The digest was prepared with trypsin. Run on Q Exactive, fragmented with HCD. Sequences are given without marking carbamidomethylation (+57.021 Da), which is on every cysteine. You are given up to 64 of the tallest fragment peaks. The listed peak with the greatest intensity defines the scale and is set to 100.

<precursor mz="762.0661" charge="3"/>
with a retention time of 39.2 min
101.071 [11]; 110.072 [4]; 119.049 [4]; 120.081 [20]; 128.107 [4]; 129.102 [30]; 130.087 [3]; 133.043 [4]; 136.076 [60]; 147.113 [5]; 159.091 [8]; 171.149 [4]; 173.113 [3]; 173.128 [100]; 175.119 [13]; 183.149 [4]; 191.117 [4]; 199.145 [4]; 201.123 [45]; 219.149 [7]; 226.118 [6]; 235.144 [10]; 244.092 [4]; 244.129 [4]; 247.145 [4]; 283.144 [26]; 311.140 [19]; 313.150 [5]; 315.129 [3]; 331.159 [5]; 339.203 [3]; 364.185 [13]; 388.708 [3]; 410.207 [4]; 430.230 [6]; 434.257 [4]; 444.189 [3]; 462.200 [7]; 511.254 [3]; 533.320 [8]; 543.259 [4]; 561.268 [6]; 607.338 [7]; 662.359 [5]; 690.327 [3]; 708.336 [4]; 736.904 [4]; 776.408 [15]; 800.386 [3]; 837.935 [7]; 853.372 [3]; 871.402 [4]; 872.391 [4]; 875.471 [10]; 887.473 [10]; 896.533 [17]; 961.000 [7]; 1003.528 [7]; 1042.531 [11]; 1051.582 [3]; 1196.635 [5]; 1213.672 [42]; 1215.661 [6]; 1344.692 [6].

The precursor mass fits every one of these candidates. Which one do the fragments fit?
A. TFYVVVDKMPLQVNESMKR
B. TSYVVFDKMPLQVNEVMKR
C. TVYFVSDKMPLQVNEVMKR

Select C (TVYFVSDKMPLQVNEVMKR). The matched b and y ions number 5 for A, 12 for B and 19 for C.

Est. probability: 0.99
Identified fragments:
imm. Q 101.07
imm. F 120.08
imm. Y 136.08
a2 173.13
y1 175.12
b2 201.12
internal FV-28 219.15
internal NE 244.09
internal DK 244.13
internal FV 247.15
internal YF-28 283.14
internal YF 311.14
internal SDK-18 313.15
internal SDK 331.16
internal PLQ 339.20
b3 364.19
y6^2 388.71
internal VYF 410.21
internal VSDK 430.23
y3 434.26
internal SDKM 462.20
b4 511.25
y4 533.32
y10^2 607.34
y5 662.36
y12^2 736.90
y6 776.41
y14^2 837.94
y7 875.47
y15^2 887.47
y16^2 961.00
y8 1003.53
y17^2 1042.53
y10-17 1196.64
y10 1213.67
y11 1344.69